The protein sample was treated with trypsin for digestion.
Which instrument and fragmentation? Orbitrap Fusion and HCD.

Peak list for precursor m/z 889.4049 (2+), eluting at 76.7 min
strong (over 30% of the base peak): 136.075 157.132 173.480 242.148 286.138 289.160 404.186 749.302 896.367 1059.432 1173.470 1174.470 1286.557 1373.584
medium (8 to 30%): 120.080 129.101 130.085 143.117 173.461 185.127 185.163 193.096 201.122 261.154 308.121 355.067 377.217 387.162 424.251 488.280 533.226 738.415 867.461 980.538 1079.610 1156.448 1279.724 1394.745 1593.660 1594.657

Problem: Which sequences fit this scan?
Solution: ALGYSLNYFSEEN(deam)GGR (99%)

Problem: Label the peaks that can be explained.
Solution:
  120.080 imm. F
  136.075 imm. Y
  157.132 a2
  185.127 b2
  201.122 int SL
  242.148 b3
  289.160 y3
  308.121 int GYS
  387.162 y4-NH3
  404.186 y4
  533.226 y5
  749.302 y7
  896.367 y8
  1059.432 y9
  1156.448 y10-NH3
  1173.470 y10
  1174.470 y10 iso1
  1286.557 y11
  1373.584 y12
  1593.660 y14
  1594.657 y14 iso1